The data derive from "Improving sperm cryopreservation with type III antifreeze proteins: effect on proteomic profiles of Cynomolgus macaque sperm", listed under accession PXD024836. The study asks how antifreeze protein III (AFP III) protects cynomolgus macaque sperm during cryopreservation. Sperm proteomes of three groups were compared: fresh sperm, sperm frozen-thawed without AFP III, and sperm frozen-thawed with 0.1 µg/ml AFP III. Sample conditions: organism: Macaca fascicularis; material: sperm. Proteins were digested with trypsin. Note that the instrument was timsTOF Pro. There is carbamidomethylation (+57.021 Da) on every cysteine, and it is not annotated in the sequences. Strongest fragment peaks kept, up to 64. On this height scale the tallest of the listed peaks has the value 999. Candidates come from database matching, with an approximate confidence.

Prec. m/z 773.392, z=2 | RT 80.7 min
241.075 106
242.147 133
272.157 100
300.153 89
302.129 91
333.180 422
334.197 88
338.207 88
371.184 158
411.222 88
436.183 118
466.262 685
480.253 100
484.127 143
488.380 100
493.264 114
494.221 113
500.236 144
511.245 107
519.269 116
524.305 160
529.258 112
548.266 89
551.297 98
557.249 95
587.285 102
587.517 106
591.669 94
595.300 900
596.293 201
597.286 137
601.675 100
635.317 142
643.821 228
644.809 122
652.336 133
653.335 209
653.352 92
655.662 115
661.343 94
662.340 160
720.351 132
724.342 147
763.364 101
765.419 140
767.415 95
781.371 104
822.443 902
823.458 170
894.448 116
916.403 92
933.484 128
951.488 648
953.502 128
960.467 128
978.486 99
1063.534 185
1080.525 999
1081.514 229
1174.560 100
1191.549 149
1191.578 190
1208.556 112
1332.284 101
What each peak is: 242.147 internal LQ, 272.157 internal GLT, 300.153 internal EGL, 338.207 b3, 466.262 b4, 480.253 y3, 551.297 y4, 595.300 b5, 596.293 y10-NH3 2+, 635.317 y5-NH3, 652.336 y5, 661.343 y11 2+, 724.342 b6, 763.364 b7-H2O, 765.419 y6, 781.371 b7, 822.443 y7, 894.448 b8, 933.484 y8-H2O, 951.488 y8, 978.486 b9-NH3, 1080.525 y9, 1191.578 y10-NH3
Best hit: [-17.0265]-QILQEEGLTAFWK
Conf.: firm, 99%
Elemental formula: C73H108N16O21 | Calculated monoisotopic mass: 1544.7875 Da | Intensity explained: 54% | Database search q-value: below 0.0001 | Neutral mass: 1544.769 Da | Stretches of unproven order: Q1-I2, F11-K13